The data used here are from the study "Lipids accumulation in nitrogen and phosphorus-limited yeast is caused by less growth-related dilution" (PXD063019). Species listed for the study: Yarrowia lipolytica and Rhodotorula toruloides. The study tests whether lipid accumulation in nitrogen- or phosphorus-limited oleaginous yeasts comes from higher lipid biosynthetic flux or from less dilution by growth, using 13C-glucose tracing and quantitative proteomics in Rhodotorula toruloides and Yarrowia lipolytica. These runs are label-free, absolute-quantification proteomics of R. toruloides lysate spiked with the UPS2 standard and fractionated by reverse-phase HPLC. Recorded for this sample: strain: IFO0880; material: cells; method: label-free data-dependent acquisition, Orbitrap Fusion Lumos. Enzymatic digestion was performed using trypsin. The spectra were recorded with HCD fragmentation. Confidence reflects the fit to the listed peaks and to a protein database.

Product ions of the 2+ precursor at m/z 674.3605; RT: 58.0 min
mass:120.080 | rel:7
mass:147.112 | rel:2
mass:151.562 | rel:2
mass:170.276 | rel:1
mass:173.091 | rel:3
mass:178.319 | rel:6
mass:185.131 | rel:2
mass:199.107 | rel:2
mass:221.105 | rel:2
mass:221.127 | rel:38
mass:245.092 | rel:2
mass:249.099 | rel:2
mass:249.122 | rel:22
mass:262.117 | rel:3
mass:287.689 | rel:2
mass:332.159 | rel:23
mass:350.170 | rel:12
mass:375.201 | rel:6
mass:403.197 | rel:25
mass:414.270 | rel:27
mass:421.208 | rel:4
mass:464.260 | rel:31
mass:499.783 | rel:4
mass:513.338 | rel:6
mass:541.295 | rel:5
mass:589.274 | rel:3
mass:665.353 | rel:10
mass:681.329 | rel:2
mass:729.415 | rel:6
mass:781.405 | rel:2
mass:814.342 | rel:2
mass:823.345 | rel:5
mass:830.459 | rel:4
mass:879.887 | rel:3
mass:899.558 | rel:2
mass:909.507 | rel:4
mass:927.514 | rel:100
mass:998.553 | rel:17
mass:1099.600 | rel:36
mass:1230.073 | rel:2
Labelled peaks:
120.080	imm(F)
147.112	y1
173.091	TA internal
199.107	PT internal
221.127	a2
249.122	b2
332.159	b3-18
350.170	b3
403.197	b4-18
414.270	y4
421.208	b4
464.260	y9^2
499.783	y10^2
513.338	y5
541.295	y11-18^2
665.353	prec-18^2
729.415	y7
830.459	y8
909.507	y9-18
927.514	y9
998.553	y10
1099.600	y11
Peptide candidates:
1) TFTAPTTDVPGLK: 0.99
Modified residues: none | Monoisotopic mass: 1346.7082 Da | Intensity explained: 89% | Bond coverage: 8 of 12